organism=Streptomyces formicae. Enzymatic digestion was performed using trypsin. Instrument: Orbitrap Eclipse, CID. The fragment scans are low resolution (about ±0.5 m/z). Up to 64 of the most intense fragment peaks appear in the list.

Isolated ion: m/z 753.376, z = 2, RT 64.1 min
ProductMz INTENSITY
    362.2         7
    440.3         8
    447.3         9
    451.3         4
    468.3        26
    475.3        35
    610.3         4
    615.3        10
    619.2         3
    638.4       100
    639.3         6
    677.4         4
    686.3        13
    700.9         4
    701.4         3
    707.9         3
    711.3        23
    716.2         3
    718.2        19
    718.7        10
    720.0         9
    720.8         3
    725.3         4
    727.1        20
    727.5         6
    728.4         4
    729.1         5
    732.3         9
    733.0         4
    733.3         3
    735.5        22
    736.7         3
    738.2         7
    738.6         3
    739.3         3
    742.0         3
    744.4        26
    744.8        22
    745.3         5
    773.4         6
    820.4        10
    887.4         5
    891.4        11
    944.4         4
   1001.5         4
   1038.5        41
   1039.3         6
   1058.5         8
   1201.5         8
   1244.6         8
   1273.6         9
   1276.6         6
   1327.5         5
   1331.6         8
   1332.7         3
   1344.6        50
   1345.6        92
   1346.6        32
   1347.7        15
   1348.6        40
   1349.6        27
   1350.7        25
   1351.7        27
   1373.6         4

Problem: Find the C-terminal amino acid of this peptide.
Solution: The residue is arginine (R).

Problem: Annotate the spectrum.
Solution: 619.2 (y6), 820.4 (y8), 891.4 (y9), 1038.5 (y10), 468.3 (b1), 615.3 (b2), 686.3 (b3), 773.4 (b4), 887.4 (b5), 944.4 (b6), 1001.5 (b7), 1058.5 (b8), 1244.6 (b9), 1331.6 (b10), 440.3 (a1), 744.4 (precursor-H2O^2+), 1039.3 (y10 isotope), 1332.7 (b10 isotope)

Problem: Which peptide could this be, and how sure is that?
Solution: (tmtpro)-YFASNGGGWSR
ID confidence: 99%

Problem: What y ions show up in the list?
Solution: y6, y8, y9 and y10.